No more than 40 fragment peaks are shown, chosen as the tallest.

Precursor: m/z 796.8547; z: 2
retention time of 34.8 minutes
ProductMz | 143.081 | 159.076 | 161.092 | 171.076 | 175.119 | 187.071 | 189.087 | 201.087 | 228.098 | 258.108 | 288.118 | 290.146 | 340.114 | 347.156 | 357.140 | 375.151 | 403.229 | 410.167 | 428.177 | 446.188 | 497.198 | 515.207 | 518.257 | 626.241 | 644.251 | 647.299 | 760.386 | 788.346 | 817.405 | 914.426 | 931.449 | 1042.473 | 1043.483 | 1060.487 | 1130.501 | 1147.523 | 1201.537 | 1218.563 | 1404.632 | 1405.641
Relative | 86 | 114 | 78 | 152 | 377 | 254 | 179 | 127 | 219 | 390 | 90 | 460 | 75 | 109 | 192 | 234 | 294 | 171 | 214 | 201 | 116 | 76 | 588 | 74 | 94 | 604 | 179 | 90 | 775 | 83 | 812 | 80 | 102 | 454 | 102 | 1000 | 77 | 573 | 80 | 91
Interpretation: STGEASENGLEDIDR
Assignment confidence: 99%
PTMs: none
Calculated monoisotopic mass: 1591.6962 Da
Precursor error: -0.8 ppm
Bond coverage: 12 of 14
Protein match: Ribosome quality control complex subunit TCF25 (TCF25, Q9BQ70)
Residues: 138-152
Organism: Homo sapiens
Peak identities: int TG at 159.08; a2 at 161.09; b2-18 at 171.08; y1 at 175.12; int GE at 187.07; b2 at 189.09; int EA at 201.09; b3-18 at 228.10; int GEA at 258.11; int TGE at 288.12; y2 at 290.15; a4 at 347.16; b4-18 at 357.14; b4 at 375.15; y3 at 403.23; b5-18 at 428.18; b5 at 446.19; b6-18 at 515.21; y4 at 518.26; b7-18 at 644.25; y5 at 647.30; y6 at 760.39; precursor-17(2+) at 788.35; y7 at 817.41; y8-17 at 914.43; y8 at 931.45; y9-18 at 1042.47; y9-18 isotope at 1043.48; y9 at 1060.49; y10-17 at 1130.50; y10 at 1147.52; y11-17 at 1201.54; y11 at 1218.56; y13 at 1404.63; y13 isotope at 1405.64

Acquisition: The sample was sourced from Homo sapiens. MS/MS fragmentation: HCD.